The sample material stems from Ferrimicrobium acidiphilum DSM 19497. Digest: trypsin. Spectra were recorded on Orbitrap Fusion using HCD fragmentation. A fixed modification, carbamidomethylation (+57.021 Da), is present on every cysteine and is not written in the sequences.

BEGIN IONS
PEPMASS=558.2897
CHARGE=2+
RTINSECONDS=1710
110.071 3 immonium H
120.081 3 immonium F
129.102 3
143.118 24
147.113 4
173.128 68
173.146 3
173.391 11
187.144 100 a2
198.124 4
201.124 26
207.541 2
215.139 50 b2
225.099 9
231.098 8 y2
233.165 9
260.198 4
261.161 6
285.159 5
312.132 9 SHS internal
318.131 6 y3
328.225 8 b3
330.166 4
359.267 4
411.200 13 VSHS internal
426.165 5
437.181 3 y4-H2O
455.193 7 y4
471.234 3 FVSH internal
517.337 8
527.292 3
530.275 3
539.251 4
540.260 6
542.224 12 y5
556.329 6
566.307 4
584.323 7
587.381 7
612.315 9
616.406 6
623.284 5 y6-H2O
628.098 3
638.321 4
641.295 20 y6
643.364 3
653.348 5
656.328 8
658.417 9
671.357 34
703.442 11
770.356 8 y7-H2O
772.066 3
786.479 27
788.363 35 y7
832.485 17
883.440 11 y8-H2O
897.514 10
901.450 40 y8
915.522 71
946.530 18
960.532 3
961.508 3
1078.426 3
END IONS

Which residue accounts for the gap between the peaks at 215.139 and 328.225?
The observed gap, 113.086, agrees with the residue mass of leucine or isoleucine (L/I), 113.084.

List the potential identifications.
TIIFVSHSPD
How sure: very strong

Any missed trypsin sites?
Missed cleavages: none.

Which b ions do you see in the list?
b2 and b3.

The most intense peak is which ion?
That's a2 at m/z 187.144, in other words the first 2 residues (TI), charge 1+, minus CO.

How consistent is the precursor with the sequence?
-0.9 ppm, based on a calculated m/z of 558.2902.